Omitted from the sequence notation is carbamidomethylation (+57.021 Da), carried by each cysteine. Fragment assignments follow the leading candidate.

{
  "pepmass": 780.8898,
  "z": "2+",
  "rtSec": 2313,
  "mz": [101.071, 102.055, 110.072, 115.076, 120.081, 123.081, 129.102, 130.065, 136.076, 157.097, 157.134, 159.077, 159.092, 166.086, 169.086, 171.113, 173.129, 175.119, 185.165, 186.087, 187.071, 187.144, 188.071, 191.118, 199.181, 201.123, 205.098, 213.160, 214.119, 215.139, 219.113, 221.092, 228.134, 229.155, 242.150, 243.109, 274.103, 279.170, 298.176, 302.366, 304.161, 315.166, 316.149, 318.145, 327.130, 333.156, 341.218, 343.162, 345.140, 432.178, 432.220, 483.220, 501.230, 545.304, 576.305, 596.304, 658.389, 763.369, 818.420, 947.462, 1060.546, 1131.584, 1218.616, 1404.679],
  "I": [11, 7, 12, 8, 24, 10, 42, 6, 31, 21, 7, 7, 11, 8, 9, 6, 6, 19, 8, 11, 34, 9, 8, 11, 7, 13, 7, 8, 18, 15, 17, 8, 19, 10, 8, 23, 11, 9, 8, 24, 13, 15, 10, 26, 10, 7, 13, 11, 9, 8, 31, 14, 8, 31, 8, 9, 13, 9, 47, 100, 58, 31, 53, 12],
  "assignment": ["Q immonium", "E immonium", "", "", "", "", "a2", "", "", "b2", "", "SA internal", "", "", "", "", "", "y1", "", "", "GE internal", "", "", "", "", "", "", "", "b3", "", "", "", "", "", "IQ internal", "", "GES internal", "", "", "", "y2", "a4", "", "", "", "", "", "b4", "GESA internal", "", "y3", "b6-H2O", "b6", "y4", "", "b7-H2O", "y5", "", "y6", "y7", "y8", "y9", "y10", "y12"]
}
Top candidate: GVGESAIECIIQER 99%
Formula: C64H109N19O24S; Precursor error: +2.4 ppm; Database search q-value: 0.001; Observed mass: 1559.765 Da

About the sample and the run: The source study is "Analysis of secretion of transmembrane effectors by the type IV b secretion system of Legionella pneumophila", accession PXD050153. The origin of the sample is Legionella pneumophila. Digestion enzyme: trypsin. The spectra come from Q Exactive, and fragmentation was by HCD.